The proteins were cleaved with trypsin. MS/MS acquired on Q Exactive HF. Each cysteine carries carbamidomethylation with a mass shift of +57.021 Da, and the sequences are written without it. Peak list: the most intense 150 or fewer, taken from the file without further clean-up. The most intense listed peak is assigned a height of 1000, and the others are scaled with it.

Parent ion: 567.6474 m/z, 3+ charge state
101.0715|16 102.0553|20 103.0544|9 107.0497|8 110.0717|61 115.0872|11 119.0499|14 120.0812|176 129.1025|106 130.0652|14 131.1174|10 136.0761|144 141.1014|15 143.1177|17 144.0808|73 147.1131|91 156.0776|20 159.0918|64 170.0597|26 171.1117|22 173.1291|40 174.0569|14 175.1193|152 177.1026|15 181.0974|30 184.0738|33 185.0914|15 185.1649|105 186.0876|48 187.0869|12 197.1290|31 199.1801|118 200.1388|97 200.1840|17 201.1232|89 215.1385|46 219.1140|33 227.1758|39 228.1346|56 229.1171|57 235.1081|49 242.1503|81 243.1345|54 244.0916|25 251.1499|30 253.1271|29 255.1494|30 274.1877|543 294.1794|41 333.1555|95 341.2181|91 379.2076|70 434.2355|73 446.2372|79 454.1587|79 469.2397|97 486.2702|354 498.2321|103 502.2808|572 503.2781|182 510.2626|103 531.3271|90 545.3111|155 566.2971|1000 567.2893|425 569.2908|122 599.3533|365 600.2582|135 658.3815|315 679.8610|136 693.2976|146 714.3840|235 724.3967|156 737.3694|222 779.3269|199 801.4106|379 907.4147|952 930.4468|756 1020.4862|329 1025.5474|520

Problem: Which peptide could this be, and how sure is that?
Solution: VIFANIIESDIPDVR (confident)

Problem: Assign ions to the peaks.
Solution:
175.1193 → y1+
274.1877 → y2+
486.2702 → y4+
599.3533 → y5+
714.3840 → y6+
801.4106 → y7+
930.4468 → y8+
545.3111 → b5+
658.3815 → b6+
469.2397 → y4-NH3+
1025.5474 → y9-H2O+
185.1649 → a2+
333.1555 → internal FAN
341.2181 → internal NII
446.2372 → internal IFAN
102.0553 → imm(E)
120.0812 → imm(F)

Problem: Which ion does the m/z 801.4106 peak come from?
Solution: m/z 801.4106 = y7+; the last 7 residues (SDIPDVR), charge 1+.

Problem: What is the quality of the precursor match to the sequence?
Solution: Error +3.5 ppm vs. calculated m/z 567.6454.